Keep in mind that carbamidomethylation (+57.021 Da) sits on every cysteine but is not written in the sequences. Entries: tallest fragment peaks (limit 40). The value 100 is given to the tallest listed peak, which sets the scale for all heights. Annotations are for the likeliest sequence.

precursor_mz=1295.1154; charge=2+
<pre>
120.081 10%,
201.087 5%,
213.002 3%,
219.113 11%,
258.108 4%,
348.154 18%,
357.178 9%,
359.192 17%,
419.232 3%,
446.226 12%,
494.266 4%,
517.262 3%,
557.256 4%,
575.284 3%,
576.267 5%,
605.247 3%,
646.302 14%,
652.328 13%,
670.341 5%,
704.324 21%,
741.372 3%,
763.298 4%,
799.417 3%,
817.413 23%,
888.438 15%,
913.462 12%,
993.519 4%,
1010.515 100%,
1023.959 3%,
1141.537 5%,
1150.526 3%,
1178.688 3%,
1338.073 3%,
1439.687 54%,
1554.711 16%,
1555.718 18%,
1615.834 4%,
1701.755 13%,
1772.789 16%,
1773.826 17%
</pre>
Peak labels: 1010.515 is y10, 1439.687 is y14, 817.413 is b7, 704.324 is b6, 348.154 is b3, 1555.718 is y15 13C, 1773.826 is b16, 359.192 is y3, 1772.789 is y17, 1554.711 is y15, 888.438 is b8, 646.302 is y6, 1701.755 is y16, 913.462 is y9, 446.226 is y4, 219.113 is b2, 120.081 is F immonium, 357.178 is int VEQ, 201.087 is int AE, 576.267 is b5, 1141.537 is y11, 258.108 is int EQ, 1150.526 is b10, 517.262 is y5, 741.372 is y7-H2O
Assignment: FAEVEQIAFDPSNMPPGIEASPDK
Match probability: 0.99
Lower-ranked matches: nothing close
Formula: C115H173N27O39S
Explained intensity: 87%
Cleavages seen: 16 of 23
Source protein: Catalase (CAT, P04040)
Species: Homo sapiens

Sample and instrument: Taxon: Homo sapiens. Conditions of this sample: method: Q Exactive, LC-MS/MS. The fragmentation method was HCD.